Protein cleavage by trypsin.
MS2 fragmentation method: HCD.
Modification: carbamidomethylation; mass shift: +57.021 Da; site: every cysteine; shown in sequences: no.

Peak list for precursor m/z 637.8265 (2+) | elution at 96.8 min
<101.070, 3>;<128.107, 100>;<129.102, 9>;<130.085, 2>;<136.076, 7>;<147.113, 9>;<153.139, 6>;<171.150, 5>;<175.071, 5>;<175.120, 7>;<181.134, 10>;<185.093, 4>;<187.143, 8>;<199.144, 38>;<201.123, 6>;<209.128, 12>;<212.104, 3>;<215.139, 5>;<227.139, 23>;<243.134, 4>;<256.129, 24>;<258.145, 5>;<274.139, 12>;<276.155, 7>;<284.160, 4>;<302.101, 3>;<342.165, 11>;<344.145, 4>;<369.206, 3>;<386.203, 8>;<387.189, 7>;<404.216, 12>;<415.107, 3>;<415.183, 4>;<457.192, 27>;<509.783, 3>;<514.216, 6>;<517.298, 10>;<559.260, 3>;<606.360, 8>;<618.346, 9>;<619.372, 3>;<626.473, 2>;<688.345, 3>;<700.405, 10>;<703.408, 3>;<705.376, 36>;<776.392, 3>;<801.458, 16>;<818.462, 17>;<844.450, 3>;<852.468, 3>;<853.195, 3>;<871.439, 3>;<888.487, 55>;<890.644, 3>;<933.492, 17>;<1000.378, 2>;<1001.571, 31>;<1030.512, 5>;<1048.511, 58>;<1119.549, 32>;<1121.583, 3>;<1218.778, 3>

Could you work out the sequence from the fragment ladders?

The 2+ precursor ion, m/z 637.8265, has neutral mass 1273.638 Da.

The y-ion series, read from the C-terminus, with a start of 19.018 (water plus a proton):
y1 147.113: +128.095 = K
y2 276.155: +129.042 = E
y3 404.216: +128.061 = Q
y4 517.298: +113.082 = L/I
y5 618.346: +101.048 = T
y6 705.376: +87.030 = S
y7 818.462: +113.086 = L/I
y8 933.492: +115.030 = D
y9 1048.511: +115.019 = D
y10 1119.549: +71.038 = A
Whole peptide (MH+) minus the last y ion: 155.10 = L/I with the terminal +42.01

Here is the b series, read from the N-terminus and starting from a proton (1.007):
b 227.139: +226.132 = a stretch of undetermined residues
b 342.165: +115.026 = D
b 457.192: +115.027 = D
b 871.439: +414.247 = a stretch of undetermined residues
Spacing between the final b ion and MH+ minus water: 385.20 = a stretch of undetermined residues

The matched peptide reads [Acetyl]-LADDLSTLQEK and has a calculated mass of 1273.640 Da. The ladders do not distinguish L from I.

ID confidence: firm
What each peak is: y1 (147.11); y2 (276.16); y3 (404.22); y4 (517.30); y5 (618.35); y6 (705.38); y7 (818.46); y8 (933.49); y9 (1048.51); y10 (1119.55); b2 (227.14); b3 (342.17); b4 (457.19); b8 (871.44); y1-18 (129.10); y1-17 (130.09); y2-18 (258.15); y3-18 (386.20); y3-17 (387.19); y6-17 (688.35); y9-18 (1030.51); b2-18 (209.13); a1 (128.11); a2 (199.14); internal TL-28 (187.14); internal LS (201.12); internal TL (215.14); internal DDL (344.15); internal ADDL (415.18); immonium Q (101.07)